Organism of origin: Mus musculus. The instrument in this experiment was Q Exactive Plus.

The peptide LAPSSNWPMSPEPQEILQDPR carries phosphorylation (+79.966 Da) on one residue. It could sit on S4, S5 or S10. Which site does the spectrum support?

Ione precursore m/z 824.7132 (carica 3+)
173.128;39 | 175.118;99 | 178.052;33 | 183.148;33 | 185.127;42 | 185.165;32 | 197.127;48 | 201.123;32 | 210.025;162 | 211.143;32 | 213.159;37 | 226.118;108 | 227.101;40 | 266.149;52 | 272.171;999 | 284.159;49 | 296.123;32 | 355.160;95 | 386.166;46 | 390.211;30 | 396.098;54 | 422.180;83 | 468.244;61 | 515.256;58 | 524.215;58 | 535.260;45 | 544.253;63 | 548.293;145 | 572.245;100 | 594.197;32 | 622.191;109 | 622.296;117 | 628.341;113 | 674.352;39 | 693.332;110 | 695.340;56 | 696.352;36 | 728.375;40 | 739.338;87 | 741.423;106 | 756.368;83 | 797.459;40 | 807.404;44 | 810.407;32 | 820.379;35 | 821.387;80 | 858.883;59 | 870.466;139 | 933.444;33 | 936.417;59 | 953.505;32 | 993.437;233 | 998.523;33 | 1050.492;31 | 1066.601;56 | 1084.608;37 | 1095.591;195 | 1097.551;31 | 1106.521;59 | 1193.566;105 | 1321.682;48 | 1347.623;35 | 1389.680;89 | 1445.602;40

For b(7) at 756.368 and y(14)(2+) at 858.883, S10 gives a match and placement on S5 gives none. Putting the modification on S10 matches b(7) at 756.368 and y(14)(2+) at 858.883; putting it on S4 does not. It is on S10, making the peptide LAPSSNWPMS(ph)PEPQEILQDPR.

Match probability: 99%
Peak labels:
175.118 y(1)
185.127 b(2)
226.118 internal PQ
227.101 internal PE
272.171 y(2)
355.160 internal EPQ
386.166 internal PSSN
396.098 internal PMS(ph)
468.244 internal PQEI
515.256 y(4)
548.293 y(9)(2+)
572.245 internal PSSNW
622.191 internal PMS(ph)PE
628.341 y(5)
728.375 a(7)
739.338 b(7)-NH3
741.423 y(6)
756.368 b(7)
858.883 y(14)(2+)
870.466 y(7)
998.523 y(8)
1321.682 y(11)